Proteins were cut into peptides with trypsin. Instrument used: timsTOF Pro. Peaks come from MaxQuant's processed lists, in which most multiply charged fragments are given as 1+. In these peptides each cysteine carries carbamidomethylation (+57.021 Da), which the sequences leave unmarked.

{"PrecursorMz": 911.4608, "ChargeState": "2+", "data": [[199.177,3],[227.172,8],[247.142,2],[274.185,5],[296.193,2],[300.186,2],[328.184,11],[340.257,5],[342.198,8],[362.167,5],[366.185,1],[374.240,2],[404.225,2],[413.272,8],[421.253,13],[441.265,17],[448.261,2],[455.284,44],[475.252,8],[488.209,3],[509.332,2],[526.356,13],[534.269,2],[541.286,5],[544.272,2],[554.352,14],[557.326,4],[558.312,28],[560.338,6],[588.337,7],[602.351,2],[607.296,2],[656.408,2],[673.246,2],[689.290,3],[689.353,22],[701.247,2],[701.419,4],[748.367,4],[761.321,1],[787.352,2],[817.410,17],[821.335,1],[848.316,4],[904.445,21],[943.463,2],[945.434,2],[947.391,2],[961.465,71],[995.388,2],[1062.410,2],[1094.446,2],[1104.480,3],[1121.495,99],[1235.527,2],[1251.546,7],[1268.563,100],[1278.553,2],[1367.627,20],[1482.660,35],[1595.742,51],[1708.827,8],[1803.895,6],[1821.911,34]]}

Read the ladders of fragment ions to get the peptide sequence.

Precursor m/z 911.4608 at 2+ works out to 1820.907 Da neutral mass.

y ions read from the C-terminal end; the starting point is water plus a proton (19.018):
y2 274.185: +255.167 = maybe R + V; order not shown
y3 421.253: +147.068 = F
y4 558.312: +137.059 = H
y5 689.353: +131.041 = M
y6 817.410: +128.057 = Q
y7 904.445: +87.035 = S
y8 961.465: +57.020 = G
y9 1121.495: +160.030 = C(+57.02)
y10 1268.563: +147.068 = F
y11 1367.627: +99.064 = V
y12 1482.660: +115.033 = D
y13 1595.742: +113.082 = L/I
y14 1708.827: +113.085 = L/I
Last y -> MH+ (whole peptide): 113.09 = L/I

The b series goes from the N-terminus, and its starting value is a proton (1.007):
b2 227.172: +226.165 = a gap consistent with L/I + L/I
b3 340.257: +113.085 = L/I
b4 455.284: +115.027 = D
b5 554.352: +99.068 = V
b6 701.419: +147.067 = F

Reading, N- to C-terminus: LLLDVFCGSQMHF<255.167> (unresolved stretches are given as masses). L is written for L/I.

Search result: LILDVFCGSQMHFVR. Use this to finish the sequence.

The gap of 255.167 is VR, calculated 255.170.
Peptide mass: 1820.907 Da (calculated).

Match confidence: 0.99
Peak assignments: y2 274.185 | y3 421.253 | y4 558.312 | y5 689.353 | y6 817.410 | y7 904.445 | y8 961.465 | y9 1121.495 | y10 1268.563 | y11 1367.627 | y12 1482.660 | y13 1595.742 | y14 1708.827 | b2 227.172 | b3 340.257 | b4 455.284 | b5 554.352 | b6 701.419 | y3-17 404.225 | y4-17 541.286 | y8-18 943.463 | y9-17 1104.480 | y10-17 1251.546 | a2 199.177 | a5 526.356 | prec 1821.911 | int VF 247.142 | int LDV 328.184 | int ILD 342.198 | int DVF 362.167 | int ILDV 441.265 | int LDVF 475.252